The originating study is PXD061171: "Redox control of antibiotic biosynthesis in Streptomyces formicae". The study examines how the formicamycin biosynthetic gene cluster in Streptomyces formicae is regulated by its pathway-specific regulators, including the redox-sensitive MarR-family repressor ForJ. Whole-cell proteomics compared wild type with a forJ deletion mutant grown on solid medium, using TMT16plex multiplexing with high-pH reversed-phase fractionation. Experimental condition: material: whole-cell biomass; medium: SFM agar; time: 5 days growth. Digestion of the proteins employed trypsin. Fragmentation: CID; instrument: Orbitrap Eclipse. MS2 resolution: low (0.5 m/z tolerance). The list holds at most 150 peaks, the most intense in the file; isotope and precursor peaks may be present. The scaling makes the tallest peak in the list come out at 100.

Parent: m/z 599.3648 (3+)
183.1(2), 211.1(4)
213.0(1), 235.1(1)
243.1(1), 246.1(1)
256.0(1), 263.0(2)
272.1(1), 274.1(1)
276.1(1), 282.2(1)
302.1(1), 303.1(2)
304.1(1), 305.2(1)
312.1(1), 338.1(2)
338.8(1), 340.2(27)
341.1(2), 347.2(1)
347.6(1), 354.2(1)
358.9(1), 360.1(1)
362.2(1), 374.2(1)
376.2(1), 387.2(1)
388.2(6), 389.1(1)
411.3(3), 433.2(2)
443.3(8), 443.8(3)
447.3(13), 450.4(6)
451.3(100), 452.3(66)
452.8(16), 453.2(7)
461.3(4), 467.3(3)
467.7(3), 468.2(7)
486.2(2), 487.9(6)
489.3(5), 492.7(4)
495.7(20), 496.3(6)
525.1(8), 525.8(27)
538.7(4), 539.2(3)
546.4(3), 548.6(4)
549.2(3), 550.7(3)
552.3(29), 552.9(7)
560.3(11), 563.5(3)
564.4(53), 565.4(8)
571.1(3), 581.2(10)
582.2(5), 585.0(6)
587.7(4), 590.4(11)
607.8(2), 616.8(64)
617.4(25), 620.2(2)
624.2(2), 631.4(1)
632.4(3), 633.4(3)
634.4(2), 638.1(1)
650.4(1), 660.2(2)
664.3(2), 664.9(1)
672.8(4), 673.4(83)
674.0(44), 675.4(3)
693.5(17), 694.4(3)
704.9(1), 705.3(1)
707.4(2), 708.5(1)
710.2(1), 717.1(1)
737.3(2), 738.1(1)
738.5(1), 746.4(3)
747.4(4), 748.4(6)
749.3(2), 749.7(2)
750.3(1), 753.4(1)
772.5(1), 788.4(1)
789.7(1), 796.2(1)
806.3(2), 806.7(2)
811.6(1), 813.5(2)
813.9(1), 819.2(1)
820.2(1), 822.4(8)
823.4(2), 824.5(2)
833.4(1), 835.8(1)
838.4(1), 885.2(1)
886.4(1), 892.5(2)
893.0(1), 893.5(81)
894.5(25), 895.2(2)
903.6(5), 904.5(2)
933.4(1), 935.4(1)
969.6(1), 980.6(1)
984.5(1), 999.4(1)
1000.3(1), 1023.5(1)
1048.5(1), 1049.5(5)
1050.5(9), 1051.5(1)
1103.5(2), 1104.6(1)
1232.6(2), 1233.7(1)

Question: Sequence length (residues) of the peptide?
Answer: Peptide length = 11 residues.

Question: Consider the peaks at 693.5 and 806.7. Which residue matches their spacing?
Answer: Peak-to-peak difference 113.2; matches leucine or isoleucine (L/I), residue mass 113.1.

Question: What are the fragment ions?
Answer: 451.3 is y1+ | 673.4 is b10++ | 893.5 is b6+ | 616.8 is b9++ | 564.4 is y2+ | 552.3 is b8++ | 894.5 is b6+ M+1 | 495.7 is b7++ | 693.5 is y3+ | 447.3 is b6++ | 560.3 is b3+ | 443.3 is b2-H2O+ or y5-H2O++ | 565.4 is y2+ M+1 | 822.4 is b5+ | 487.9 is y6++ | 903.6 is y5+ | 461.3 is b2+ | 546.4 is y2-H2O+ | 675.4 is y3-H2O+ | 694.4 is y3+ M+1 | 707.4 is b4+ | 823.4 is b5+ M+1 | 806.7 is y4+ | 904.5 is y5+ M+1 | 1232.6 is b9+ | 1233.7 is b9+ M+1 | 708.5 is b4+ M+1

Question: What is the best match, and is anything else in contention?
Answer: (tmtpro)-GVVFDAPLELK(tmtpro)
P(correct): 99%

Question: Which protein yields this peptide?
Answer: DUF2567 domain-containing protein (KY5_2037c, A0A291Q6D7), residues 123 to 133.

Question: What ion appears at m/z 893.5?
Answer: At m/z 893.5: b6+, corresponding to the first 6 residues (GVVFDA), charge 1+.

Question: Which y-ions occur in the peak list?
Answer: y1, y2, y3, y4, y5 and y6.